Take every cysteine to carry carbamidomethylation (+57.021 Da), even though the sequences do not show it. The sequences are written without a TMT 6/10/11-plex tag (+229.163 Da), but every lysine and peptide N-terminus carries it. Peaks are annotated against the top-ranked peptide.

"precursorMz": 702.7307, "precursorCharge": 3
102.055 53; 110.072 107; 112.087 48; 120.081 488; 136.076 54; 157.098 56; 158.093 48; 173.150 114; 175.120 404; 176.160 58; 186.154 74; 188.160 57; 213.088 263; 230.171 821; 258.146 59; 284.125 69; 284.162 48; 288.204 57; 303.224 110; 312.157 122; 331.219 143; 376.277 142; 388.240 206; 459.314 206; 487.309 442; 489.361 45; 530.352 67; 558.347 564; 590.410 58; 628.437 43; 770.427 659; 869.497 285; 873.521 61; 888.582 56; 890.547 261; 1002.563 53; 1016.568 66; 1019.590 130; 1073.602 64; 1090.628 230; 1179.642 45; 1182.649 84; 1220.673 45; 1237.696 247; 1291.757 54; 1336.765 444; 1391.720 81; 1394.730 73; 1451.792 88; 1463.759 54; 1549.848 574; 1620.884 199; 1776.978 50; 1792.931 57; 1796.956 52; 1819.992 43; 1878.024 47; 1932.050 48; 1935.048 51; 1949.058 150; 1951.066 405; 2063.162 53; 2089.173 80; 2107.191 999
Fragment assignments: y1 +R (175.120), y2 +L (288.204), y5 +NMK (890.547), y6 +E (1019.590), y7 +A (1090.628), y8 +F (1237.696), y9 +V (1336.765), y10 +D (1451.792), b1 +T (331.219), b2 +G (388.240), b3 +V (487.309), b4 +A (558.347), b6 +PD (770.427), b7 +V (869.497), b8 +F (1016.568), y1-NH3 (158.093), y3-NH3 (628.437), y5-NH3 (873.521), y6-NH3 (1002.563), y7-NH3 (1073.602), y8-NH3 (1220.673), a1 (303.224), a3 (459.314), a4 (530.352), GV internal (157.098), PD internal (213.088), APD internal (284.125), PDV internal (312.157), Imm-E (102.055), Imm-R-NH3 (112.087), Imm-F (120.081), cleaved tag (230.171)
Leading candidate: TGVAPDVFAENMKLR, very strong
Theoretical neutral mass: 2105.1709 Da | Mass error: -0.3 ppm | Intensity explained: 63% | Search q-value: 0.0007 | Protein match: Hydroxymethylglutaryl-CoA synthase, cytoplasmic (HMGCS1, Q01581) | Location: 416-430 | Measured neutral mass: 2105.170 Da

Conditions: This sample is of Homo sapiens origin. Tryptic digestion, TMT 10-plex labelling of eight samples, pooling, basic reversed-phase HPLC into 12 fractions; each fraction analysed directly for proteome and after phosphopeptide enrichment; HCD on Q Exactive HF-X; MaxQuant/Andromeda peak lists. Recorded for this sample: strain: iPSC line with NKX2-1 GFP and SFTPC tdTomato reporters; material: iPSC-derived alveolar epithelial type 2 cells; genotype: doxycycline-inducible KRAS G12D in AAVS1; extract: whole proteome; tmt mix: doxycycline vs vehicle. Protease: trypsin. Acquisition was done on Q Exactive HF-X. Note that fragments of known charge are reported as if singly charged.